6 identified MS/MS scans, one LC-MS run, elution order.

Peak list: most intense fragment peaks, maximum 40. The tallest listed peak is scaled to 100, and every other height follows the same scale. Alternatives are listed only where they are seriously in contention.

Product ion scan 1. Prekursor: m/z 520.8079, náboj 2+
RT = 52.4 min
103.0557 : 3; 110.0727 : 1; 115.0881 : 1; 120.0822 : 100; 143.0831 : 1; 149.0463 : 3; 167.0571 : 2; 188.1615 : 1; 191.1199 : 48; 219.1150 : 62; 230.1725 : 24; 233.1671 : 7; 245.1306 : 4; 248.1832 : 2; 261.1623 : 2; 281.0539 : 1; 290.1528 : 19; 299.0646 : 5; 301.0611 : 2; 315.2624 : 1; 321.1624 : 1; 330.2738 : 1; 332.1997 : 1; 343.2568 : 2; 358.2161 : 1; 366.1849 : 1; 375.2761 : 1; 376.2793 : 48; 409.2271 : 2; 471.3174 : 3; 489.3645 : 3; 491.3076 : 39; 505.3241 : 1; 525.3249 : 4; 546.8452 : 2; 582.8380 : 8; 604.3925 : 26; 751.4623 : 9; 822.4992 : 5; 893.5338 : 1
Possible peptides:
  FAAFIDK(tmt), almost certain
What each peak is: {"115.0881": "AA-CO internal", "120.0822": "immonium F", "143.0831": "AA internal", "191.1199": "a2", "219.1150": "b2", "230.1725": "intact tag", "233.1671": "FI-CO internal", "261.1623": "FI internal", "290.1528": "b3", "332.1997": "AFI internal", "376.2793": "y1", "491.3076": "y2", "604.3925": "y3", "751.4623": "y4", "822.4992": "y5", "893.5338": "y6"}

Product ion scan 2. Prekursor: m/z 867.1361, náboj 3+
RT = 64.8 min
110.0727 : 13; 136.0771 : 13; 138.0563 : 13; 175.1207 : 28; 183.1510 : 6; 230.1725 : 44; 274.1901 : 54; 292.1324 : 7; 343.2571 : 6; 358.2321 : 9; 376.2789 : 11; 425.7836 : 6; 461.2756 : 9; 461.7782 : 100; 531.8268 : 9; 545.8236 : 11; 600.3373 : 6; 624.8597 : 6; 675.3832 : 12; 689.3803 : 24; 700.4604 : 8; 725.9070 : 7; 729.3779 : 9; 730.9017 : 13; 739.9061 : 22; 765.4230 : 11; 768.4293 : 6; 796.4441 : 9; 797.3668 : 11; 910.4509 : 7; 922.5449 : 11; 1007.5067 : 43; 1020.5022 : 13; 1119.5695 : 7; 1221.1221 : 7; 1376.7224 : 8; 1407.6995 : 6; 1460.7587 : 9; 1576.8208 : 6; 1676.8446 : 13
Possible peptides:
  (tmt)-GYK(tmt)DPATGETIPLYQAMER with an M+1 precursor, almost certain
What each peak is: {"136.0771": "immonium Y", "175.1207": "y1", "230.1725": "intact tag", "292.1324": "YQ internal", "461.7782": "b4++", "545.8236": "b6++", "624.8597": "b8++", "689.3803": "b9++", "730.9017": "b10-H2O++", "739.9061": "b10++", "796.4441": "b11++", "797.3668": "y6", "910.4509": "y7", "922.5449": "b4", "1007.5067": "y8", "1407.6995": "y12", "1676.8446": "y15"}

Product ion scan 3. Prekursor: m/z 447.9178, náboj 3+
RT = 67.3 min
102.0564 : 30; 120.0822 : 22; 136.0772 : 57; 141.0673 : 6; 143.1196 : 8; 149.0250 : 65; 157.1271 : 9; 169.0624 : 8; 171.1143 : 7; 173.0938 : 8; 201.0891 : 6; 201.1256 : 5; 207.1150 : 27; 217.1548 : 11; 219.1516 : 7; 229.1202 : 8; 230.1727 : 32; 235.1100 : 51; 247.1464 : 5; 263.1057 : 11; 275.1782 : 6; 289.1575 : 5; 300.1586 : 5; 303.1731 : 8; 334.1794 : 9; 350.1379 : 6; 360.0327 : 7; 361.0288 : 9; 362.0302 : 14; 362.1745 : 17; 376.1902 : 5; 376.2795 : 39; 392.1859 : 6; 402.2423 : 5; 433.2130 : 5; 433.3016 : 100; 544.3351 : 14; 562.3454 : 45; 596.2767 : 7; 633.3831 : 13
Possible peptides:
  YAVFDLAEGK(tmt), almost certain
What each peak is: {"102.0564": "immonium E", "120.0822": "immonium F", "136.0772": "immonium Y", "143.1196": "AV-CO internal", "171.1143": "AV internal", "173.0938": "AE-CO internal", "201.0891": "AE internal", "201.1256": "DL-CO internal", "207.1150": "a2", "217.1548": "y2++", "219.1516": "VF-CO internal", "229.1202": "DL internal", "230.1727": "intact tag", "235.1100": "b2", "247.1464": "VF internal", "263.1057": "FD internal", "300.1586": "DLA internal", "334.1794": "b3", "362.1745": "VFD internal", "376.1902": "FDL internal", "376.2795": "y1", "433.2130": "AVFD internal", "433.3016": "y2", "544.3351": "y3-H2O", "562.3454": "y3", "596.2767": "b5", "633.3831": "y4"}

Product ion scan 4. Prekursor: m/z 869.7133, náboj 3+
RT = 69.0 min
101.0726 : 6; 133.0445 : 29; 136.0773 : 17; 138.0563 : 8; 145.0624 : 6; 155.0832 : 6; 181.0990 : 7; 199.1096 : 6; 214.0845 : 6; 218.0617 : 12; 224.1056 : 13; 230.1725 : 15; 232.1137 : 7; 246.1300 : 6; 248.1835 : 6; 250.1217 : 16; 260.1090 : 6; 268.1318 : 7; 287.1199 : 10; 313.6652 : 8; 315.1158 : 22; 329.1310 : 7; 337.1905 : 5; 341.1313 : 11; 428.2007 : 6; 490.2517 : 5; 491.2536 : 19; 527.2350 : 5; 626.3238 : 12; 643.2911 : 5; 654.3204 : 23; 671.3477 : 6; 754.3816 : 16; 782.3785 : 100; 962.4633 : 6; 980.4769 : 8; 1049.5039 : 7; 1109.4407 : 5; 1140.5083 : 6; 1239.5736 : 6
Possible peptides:
  (tmt)-TC(cam)YQPTC(cam)VC(cam)VPGC(cam)LSQGC(cam)GSS, highly likely
What each peak is: {"101.0726": "immonium Q", "133.0445": "immonium C(cam)", "136.0773": "immonium Y", "145.0624": "GS internal", "155.0832": "PG internal", "181.0990": "PT-H2O internal", "199.1096": "PT internal", "218.0617": "GC(cam) internal", "230.1725": "intact tag", "232.1137": "C(cam)V-CO internal", "260.1090": "C(cam)V internal", "315.1158": "PGC(cam) internal", "428.2007": "PGC(cam)L internal", "491.2536": "b2", "626.3238": "a3", "643.2911": "PGC(cam)LSQ internal", "654.3204": "b3", "754.3816": "a4", "782.3785": "b4", "962.4633": "b6-H2O", "980.4769": "b6", "1109.4407": "y11", "1140.5083": "b7", "1239.5736": "b8"}

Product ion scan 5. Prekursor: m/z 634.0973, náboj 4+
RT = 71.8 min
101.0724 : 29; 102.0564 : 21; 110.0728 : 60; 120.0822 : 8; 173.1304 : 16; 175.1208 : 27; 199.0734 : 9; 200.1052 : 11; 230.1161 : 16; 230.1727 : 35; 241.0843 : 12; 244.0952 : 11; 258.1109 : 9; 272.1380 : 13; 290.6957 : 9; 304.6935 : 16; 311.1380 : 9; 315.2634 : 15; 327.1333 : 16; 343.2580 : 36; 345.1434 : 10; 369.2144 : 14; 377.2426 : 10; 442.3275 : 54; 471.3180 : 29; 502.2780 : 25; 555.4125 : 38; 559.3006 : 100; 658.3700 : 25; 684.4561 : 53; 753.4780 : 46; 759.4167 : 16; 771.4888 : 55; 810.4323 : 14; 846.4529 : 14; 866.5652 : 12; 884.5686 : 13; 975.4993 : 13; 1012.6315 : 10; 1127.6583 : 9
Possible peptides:
  (tmt)-IVLESLQDTQAQESTVGGGVNR with an M+3 precursor, almost certain
What each peak is: {"101.0724": "immonium Q", "102.0564": "immonium E", "175.1208": "y1", "200.1052": "QA internal", "230.1161": "TQ internal", "230.1727": "intact tag", "244.0952": "QD internal", "258.1109": "QE internal", "272.1380": "y2-NH3", "315.2634": "a1", "327.1333": "QDT-H2O internal", "343.2580": "b1", "345.1434": "QDT internal", "442.3275": "b2", "502.2780": "y5", "555.4125": "b3", "559.3006": "y6", "658.3700": "y7", "684.4561": "b4", "753.4780": "b5-H2O", "759.4167": "y8", "771.4888": "b5", "846.4529": "y9", "866.5652": "b6-H2O", "884.5686": "b6", "975.4993": "y10", "1012.6315": "b7", "1127.6583": "b8"}

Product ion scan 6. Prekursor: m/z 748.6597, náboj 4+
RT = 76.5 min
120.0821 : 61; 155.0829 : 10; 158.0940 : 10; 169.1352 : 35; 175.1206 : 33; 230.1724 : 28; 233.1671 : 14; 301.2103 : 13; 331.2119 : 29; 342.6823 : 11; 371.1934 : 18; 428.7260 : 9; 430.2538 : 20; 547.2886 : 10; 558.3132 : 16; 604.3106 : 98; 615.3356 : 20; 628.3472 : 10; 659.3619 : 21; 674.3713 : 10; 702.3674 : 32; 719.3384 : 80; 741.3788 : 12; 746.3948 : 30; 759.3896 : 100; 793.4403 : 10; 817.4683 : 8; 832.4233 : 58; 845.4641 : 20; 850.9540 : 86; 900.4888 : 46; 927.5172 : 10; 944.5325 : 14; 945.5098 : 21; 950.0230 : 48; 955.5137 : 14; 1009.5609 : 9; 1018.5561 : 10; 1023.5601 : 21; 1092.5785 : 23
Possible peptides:
  (tmt)-AEQGSGPVSGEK(tmt)DVVFLIDGSEGVR with an M+1 precursor, almost certain
What each peak is: {"120.0821": "immonium F", "155.0829": "GP internal", "158.0940": "y1-NH3", "175.1206": "y1", "230.1724": "intact tag", "301.2103": "b1", "331.2119": "y3", "430.2538": "b2", "547.2886": "y5", "558.3132": "b3", "604.3106": "y6", "615.3356": "b4", "659.3619": "GEK(tmt)D internal", "674.3713": "a5", "702.3674": "b5", "719.3384": "y7", "741.3788": "b6-H2O", "759.3896": "b6", "793.4403": "b12++", "832.4233": "y8", "850.9540": "b13++", "900.4888": "b14++", "927.5172": "a8", "945.5098": "y9", "950.0230": "b15++", "955.5137": "b8", "1018.5561": "y17++", "1023.5601": "b16++", "1092.5785": "y10"}

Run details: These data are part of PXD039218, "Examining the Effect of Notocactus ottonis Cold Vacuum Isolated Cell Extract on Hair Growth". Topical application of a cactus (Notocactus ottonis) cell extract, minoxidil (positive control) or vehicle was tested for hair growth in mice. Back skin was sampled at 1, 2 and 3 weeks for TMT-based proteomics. The peptides come from proteins digested with trypsin. Precursors were fragmented using HCD; instrument: Q Exactive.